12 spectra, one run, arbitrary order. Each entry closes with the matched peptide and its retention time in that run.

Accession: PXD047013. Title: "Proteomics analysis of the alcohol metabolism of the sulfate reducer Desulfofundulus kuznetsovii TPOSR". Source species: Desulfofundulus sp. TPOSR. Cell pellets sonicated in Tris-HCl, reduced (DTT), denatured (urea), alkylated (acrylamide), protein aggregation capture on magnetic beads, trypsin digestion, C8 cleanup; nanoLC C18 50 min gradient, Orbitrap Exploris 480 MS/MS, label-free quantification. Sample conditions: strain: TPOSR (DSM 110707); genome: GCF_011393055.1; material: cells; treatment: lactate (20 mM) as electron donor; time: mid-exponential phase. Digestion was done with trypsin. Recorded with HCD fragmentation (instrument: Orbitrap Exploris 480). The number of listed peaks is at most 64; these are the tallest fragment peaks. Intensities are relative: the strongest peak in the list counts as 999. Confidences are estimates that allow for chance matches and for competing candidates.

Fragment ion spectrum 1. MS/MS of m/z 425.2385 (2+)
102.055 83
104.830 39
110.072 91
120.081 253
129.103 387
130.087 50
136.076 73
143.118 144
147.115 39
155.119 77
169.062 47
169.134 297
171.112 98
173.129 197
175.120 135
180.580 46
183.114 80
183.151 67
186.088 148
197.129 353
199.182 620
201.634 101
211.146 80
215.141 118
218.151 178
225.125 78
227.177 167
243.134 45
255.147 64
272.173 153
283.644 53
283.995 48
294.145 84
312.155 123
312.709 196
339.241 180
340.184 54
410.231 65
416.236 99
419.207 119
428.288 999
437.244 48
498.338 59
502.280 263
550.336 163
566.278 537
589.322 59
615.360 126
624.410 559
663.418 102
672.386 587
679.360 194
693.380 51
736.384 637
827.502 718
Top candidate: LGIFM[Oxidation]PR, probability 0.99
Fragment annotation:
y1: 175.120
y2: 272.173
y3: 419.207
y4: 566.278
y4^2: 283.644
y5: 679.360
y5^2: 340.184
y6: 736.384
b2: 171.112
y2-NH3: 255.147
y4-CH4SO: 502.280
y5-CH4SO: 615.360
y6-CH4SO: 672.386
a2: 143.118
p-H2O^2: 416.236
immonium F: 120.081
RT: 24.8 min

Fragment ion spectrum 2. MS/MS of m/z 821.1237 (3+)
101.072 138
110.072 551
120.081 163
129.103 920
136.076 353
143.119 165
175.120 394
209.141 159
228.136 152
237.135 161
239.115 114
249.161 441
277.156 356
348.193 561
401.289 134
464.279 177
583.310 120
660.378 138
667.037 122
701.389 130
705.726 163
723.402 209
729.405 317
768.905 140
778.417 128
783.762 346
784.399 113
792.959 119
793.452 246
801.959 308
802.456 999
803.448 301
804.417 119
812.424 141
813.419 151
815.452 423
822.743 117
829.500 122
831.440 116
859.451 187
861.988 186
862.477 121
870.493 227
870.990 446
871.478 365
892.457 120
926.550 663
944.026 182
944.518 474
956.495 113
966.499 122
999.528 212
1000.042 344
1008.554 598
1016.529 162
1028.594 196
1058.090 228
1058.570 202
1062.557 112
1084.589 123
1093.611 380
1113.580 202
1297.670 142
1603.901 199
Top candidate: LYAVQFHPEVIHTPKGQDILR, probability 0.99
Fragment annotation:
y1: 175.120
y3: 401.289
y6: 701.389
y7: 829.500
y8: 926.550
y14^2: 801.959
y15^2: 870.493
y16^2: 944.026
b2: 277.156
b3: 348.193
b7: 859.451
b8: 956.495
y14-H2O^2: 792.959
y14-NH3^2: 793.452
y15-NH3^2: 861.988
y17-NH3^2: 999.528
y19-NH3^2: 1084.589
a2: 249.161
p-NH3^3: 815.452
immonium Q: 101.072
immonium H: 110.072
immonium F: 120.081
immonium Y: 136.076
y15^2 13C: 870.990
RT: 27.1 min

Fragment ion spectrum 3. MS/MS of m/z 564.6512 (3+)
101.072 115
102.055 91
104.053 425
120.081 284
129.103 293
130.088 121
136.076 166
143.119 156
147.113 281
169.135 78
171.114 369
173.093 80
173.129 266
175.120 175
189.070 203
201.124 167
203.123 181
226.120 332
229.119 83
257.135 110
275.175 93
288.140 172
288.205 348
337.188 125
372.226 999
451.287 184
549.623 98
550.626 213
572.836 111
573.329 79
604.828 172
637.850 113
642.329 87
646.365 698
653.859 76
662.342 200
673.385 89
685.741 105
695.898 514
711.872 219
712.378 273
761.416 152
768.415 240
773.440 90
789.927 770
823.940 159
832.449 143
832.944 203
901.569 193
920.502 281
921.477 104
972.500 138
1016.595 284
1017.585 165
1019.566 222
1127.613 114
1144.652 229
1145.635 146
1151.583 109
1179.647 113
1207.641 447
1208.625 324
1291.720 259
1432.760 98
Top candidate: IGMVFQDFRLLPQK, probability 0.99
Fragment annotation:
y1: 147.113
y2: 275.175
y3: 372.226
y7: 901.569
y7^2: 451.287
y8: 1016.595
y9: 1144.652
y9^2: 572.836
y10: 1291.720
y10^2: 646.365
y11^2: 695.898
y12^2: 761.416
y13^2: 789.927
b2: 171.114
b10: 1207.641
y1-H2O: 129.103
y1-NH3: 130.088
y10-NH3^2: 637.850
a2: 143.119
a10: 1179.647
int(GM): 189.070
int(PQ): 226.120
int(GMV): 288.140
immonium Q: 101.072
immonium M: 104.053
immonium F: 120.081
RT: 37.8 min

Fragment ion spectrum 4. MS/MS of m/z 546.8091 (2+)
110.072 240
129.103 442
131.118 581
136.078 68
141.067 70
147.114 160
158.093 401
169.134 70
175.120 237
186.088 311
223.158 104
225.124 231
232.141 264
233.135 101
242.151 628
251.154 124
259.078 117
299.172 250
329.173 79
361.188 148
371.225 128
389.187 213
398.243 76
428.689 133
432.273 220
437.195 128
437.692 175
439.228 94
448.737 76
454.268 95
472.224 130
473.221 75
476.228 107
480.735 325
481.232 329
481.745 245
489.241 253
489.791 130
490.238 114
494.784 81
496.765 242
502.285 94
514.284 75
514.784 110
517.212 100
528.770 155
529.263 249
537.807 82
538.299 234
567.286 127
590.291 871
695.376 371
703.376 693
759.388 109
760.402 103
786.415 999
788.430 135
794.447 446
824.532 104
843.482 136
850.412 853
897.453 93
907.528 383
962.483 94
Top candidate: NALVKQYEK, probability 0.99
Fragment annotation:
y1: 147.114
y3: 439.228
y4: 567.286
y5: 695.376
y6: 794.447
y7: 907.528
y7^2: 454.268
y8^2: 489.791
b2: 186.088
b3: 299.172
b4: 398.243
y1-H2O: 129.103
a2: 158.093
p-H2O^2: 537.807
p-NH3^2: 538.299
immonium Y: 136.078
Looks chimeric with: LQM[Oxidation]ITQEGR/2 at m/z 546.28, with y1 175.120, y2 232.141, b2 242.151, y3 361.188, b3 389.187, y5 590.291, y6 703.376, y7 850.412
RT: 11.7 min

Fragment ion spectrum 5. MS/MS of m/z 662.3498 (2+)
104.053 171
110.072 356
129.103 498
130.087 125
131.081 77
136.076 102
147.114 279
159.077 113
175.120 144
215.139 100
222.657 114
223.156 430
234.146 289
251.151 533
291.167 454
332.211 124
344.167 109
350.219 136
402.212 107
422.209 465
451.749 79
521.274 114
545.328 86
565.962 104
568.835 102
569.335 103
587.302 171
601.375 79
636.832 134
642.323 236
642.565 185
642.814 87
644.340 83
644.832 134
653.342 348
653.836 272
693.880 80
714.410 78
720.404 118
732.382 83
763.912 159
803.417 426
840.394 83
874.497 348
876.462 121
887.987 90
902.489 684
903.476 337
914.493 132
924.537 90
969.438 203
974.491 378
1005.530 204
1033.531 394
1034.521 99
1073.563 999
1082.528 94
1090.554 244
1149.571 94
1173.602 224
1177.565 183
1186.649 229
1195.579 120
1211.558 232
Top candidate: YAGRGGLGAVMGSK, probability 0.99
Fragment annotation:
y1: 147.114
y2: 234.146
y3: 291.167
y4: 422.209
y5: 521.274
y10: 876.462
b8: 732.382
b9: 803.417
b9^2: 402.212
b10: 902.489
b10^2: 451.749
b11: 1033.531
b12: 1090.554
b13: 1177.565
y1-H2O: 129.103
y1-NH3: 130.087
a10: 874.497
a11: 1005.530
p-H2O^2: 653.342
p-NH3^2: 653.836
immonium M: 104.053
immonium Y: 136.076
RT: 17.2 min

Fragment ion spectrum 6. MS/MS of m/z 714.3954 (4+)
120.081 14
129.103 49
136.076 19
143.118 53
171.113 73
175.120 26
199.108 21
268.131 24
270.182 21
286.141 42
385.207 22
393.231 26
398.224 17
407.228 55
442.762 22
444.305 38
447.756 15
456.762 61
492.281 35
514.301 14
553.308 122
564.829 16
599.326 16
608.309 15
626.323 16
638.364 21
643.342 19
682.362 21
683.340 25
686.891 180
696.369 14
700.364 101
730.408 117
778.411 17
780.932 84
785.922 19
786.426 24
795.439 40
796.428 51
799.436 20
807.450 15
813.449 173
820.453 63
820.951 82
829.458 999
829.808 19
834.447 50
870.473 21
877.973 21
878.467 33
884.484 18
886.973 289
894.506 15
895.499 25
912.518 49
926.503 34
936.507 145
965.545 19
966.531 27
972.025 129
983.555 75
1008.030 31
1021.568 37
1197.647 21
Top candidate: QKGETVGIVAVDPTSPFTGGALLGDRIR, probability 0.99
Fragment annotation:
y1: 175.120
y3: 444.305
y10^2: 514.301
y11^2: 564.829
y12^2: 638.364
y13^2: 686.891
y14^2: 730.408
y15^2: 780.932
y16^2: 829.458
y16^3: 553.308
y17^2: 886.973
y18^2: 936.507
y19^2: 972.025
y20^2: 1021.568
b6: 643.342
b7: 700.364
b8: 813.449
b8^2: 407.228
b9: 912.518
b9^2: 456.762
b10: 983.555
b10^2: 492.281
b12: 1197.647
b12^2: 599.326
y16-H2O^2: 820.453
y16-NH3^2: 820.951
y17-H2O^2: 877.973
b2-H2O^2: 120.081
b7-NH3: 683.340
b8-H2O: 795.439
b8-NH3: 796.428
b8-H2O^2: 398.224
b9-H2O: 894.506
b9-NH3: 895.499
b9-H2O^2: 447.756
b10-H2O: 965.545
b10-NH3: 966.531
int(GI-CO): 143.118
int(GI): 171.113
int(PT): 199.108
int(VGI): 270.182
int(AVD): 286.141
int(VAVD): 385.207
RT: 33.9 min

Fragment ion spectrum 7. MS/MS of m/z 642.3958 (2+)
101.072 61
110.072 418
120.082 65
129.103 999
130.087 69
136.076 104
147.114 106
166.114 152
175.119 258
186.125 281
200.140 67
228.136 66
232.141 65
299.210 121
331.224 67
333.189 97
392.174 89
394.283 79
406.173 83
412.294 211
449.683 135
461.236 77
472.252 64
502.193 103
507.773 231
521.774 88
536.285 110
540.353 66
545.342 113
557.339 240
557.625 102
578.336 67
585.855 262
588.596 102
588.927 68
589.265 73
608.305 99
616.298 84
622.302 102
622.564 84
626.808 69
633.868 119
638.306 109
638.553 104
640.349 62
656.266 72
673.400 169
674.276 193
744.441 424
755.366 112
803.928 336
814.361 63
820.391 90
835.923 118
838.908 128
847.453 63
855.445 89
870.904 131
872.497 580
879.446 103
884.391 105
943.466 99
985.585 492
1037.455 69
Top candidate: LGKLQAQLVTGR, probability 0.99
Fragment annotation:
y1: 175.119
y2: 232.141
y3: 333.189
y5: 545.342
y6: 673.400
y7: 744.441
y8: 872.497
y9: 985.585
y10^2: 557.339
y11^2: 585.855
b3: 299.210
b4: 412.294
b5: 540.353
b4-H2O: 394.283
immonium Q: 101.072
RT: 18.1 min

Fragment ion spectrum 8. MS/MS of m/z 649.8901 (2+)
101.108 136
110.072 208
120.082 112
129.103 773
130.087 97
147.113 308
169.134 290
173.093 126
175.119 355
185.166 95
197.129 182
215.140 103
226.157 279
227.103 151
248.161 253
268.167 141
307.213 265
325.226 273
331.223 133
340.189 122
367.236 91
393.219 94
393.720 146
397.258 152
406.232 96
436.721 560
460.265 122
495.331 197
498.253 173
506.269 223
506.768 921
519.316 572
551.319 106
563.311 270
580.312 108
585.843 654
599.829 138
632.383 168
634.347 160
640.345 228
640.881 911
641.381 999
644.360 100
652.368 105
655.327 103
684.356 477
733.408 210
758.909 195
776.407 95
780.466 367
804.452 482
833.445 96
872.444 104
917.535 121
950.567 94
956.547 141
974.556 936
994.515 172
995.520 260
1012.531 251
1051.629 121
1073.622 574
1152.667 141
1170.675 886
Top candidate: KPVGLAVDLGTTK, probability 0.99
Fragment annotation:
y1: 147.113
y2: 248.161
y4: 406.232
y5: 519.316
y6: 634.347
y7: 733.408
y8: 804.452
y9: 917.535
y10: 974.556
y11: 1073.622
y12: 1170.675
y12^2: 585.843
b2: 226.157
b3: 325.226
b5: 495.331
b8: 780.466
b10: 950.567
b11: 1051.629
b12: 1152.667
y1-H2O: 129.103
y1-NH3: 130.087
y8-H2O^2: 393.720
y10-H2O: 956.547
b3-H2O: 307.213
a1: 101.108
p-H2O^2: 640.881
p-NH3^2: 641.381
int(PV-CO): 169.134
int(PV): 197.129
int(PVGL): 367.236
RT: 20.3 min

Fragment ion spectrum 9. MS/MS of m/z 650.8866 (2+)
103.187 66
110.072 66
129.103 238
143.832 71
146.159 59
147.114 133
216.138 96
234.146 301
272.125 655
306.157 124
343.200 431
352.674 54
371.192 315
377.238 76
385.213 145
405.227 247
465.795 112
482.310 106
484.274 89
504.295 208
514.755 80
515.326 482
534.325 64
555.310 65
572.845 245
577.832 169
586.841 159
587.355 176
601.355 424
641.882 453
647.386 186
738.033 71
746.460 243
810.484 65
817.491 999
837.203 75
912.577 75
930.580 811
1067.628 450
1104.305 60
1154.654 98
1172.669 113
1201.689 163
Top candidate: VGDVIAVREKSK, probability 0.99
Fragment annotation:
y1: 147.114
y2: 234.146
y5: 647.386
y6: 746.460
y7: 817.491
y8: 930.580
y8^2: 465.795
y9^2: 515.326
y10^2: 572.845
y11: 1201.689
y11^2: 601.355
b3: 272.125
b4: 371.192
b5: 484.274
b6: 555.310
b8: 810.484
b10: 1067.628
b11: 1154.654
b11^2: 577.832
y2-H2O: 216.138
y8-H2O: 912.577
a2: 129.103
a4: 343.200
p-H2O^2: 641.882
RT: 10.6 min

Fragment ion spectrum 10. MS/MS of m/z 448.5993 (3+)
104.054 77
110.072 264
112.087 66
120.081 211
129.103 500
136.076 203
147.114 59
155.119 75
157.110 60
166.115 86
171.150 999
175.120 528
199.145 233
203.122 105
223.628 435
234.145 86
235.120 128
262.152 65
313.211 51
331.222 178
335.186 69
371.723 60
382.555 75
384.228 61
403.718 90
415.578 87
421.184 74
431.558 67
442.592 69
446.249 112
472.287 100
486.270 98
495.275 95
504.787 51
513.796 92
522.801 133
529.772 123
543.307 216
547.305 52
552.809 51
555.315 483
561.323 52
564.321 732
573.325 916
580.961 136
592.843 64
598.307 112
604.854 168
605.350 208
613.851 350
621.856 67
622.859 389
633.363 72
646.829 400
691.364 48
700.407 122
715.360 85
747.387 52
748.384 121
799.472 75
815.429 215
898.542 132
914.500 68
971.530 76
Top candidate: VVTTIRIDDRR, probability 0.99
Fragment annotation:
y1: 175.120
y2: 331.222
y2^2: 166.115
y3: 446.249
y3^2: 223.628
y8^2: 522.801
y9^2: 573.325
y9^3: 382.555
y10^2: 622.859
y10^3: 415.578
b2: 199.145
b8: 898.542
y1-H2O: 157.110
y2-H2O: 313.211
y8-H2O^2: 513.796
y9-H2O^2: 564.321
y10-H2O^2: 613.851
a2: 171.150
p-H2O^3: 442.592
int(TTIR): 472.287
immonium R-NH3: 112.087
RT: 14.3 min

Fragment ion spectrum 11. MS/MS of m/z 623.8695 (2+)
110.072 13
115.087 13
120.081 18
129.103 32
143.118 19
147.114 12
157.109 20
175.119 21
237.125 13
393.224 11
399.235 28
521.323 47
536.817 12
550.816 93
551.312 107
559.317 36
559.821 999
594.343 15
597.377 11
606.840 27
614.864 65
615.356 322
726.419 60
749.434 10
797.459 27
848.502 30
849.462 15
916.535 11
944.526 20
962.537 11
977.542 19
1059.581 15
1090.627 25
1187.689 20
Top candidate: RLEVVEAFRK, probability 0.99
Fragment annotation:
y1: 147.114
y4: 521.323
y6: 749.434
y7: 848.502
y8: 977.542
y9: 1090.627
b3: 399.235
b5: 597.377
b6: 726.419
b7: 797.459
b8: 944.526
b9^2: 550.816
y1-H2O: 129.103
y9-H2O^2: 536.817
a8: 916.535
p-H2O^2: 614.864
p-NH3^2: 615.356
immonium F: 120.081
RT: 18.0 min

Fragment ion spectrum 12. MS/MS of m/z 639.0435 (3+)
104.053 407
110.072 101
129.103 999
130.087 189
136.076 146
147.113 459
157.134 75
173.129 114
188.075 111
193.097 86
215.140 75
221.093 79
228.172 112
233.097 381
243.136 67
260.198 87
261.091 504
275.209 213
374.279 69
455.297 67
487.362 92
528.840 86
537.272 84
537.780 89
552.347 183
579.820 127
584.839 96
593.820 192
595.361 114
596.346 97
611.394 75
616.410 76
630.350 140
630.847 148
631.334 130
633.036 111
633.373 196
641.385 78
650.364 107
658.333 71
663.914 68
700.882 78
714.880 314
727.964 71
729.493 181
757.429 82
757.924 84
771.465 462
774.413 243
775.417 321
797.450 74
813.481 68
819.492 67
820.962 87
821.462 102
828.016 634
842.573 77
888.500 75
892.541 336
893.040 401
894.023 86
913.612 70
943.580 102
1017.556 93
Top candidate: MELSKRQEAILEIVKK, probability 0.99
Fragment annotation:
y1: 147.113
y2: 275.209
y3: 374.279
y4: 487.362
y5: 616.410
y6: 729.493
y7: 842.573
y8: 913.612
y11^2: 663.914
y12^2: 727.964
y13^2: 771.465
y14^2: 828.016
y14^3: 552.347
y15^2: 892.541
y15^3: 595.361
b2: 261.091
b9^2: 537.272
b10^2: 593.820
b11^2: 650.364
b12^2: 714.880
b14^2: 820.962
y1-H2O: 129.103
y1-NH3: 130.087
y14-NH3^2: 819.492
a2: 233.097
p-H2O^3: 633.036
p-NH3^3: 633.373
int(EL-CO): 215.140
int(VK): 228.172
int(EL): 243.136
immonium M: 104.053
b14^2 13C: 821.462
y15^2 13C: 893.040
RT: 24.0 min